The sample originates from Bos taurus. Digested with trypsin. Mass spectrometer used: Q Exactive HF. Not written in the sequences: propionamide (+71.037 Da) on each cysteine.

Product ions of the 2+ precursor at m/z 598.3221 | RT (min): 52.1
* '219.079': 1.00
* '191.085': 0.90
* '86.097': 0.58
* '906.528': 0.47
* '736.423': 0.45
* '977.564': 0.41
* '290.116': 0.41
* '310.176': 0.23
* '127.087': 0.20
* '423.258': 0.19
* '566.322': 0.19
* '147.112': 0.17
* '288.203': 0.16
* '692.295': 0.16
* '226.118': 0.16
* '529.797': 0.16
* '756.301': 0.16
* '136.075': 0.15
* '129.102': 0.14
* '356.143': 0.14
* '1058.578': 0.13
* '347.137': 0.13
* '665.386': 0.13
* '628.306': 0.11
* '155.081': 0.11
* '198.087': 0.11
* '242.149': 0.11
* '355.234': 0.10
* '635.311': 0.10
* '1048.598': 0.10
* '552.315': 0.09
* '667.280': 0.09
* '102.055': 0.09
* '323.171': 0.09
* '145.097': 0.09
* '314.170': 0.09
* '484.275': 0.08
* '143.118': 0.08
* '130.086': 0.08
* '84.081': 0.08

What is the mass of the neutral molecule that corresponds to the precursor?
Subtract 1.00728 from the m/z and multiply the result by 2: 1194.630 Da.

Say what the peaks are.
{"147.112": "y1 +K", "310.176": "y2 +Y", "423.258": "y3 +L", "665.386": "y5 +LE", "736.423": "y6 +A", "906.528": "y8 +GI", "977.564": "y9 +A", "1048.598": "y10 +A", "219.079": "b2 +M[Oxidation]A", "290.116": "b3 +A", "347.137": "b4 +G", "129.102": "y1-H2O", "130.086": "y1-NH3", "155.081": "b2-CH4SO", "226.118": "b3-CH4SO", "191.085": "a2", "566.322": "parent-CH4SO++", "242.149": "internal AGI", "314.170": "internal ALE", "355.234": "internal GIAL", "84.081": "immonium K-NH3", "86.097": "immonium L/I", "102.055": "immonium E", "136.075": "immonium Y"}

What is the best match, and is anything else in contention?
M[Oxidation]AAGIALELYK [secure, 99%]

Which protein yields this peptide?
Carboxypeptidase (SCPEP1, Q2NKZ9), residues 168 to 178.

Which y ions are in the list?
y1, y2, y3, y5, y6, y8, y9 and y10.

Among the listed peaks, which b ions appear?
b2, b3 and b4.

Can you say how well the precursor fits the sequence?
Since the calculated m/z is 598.3232, the error works out to -1.8 ppm.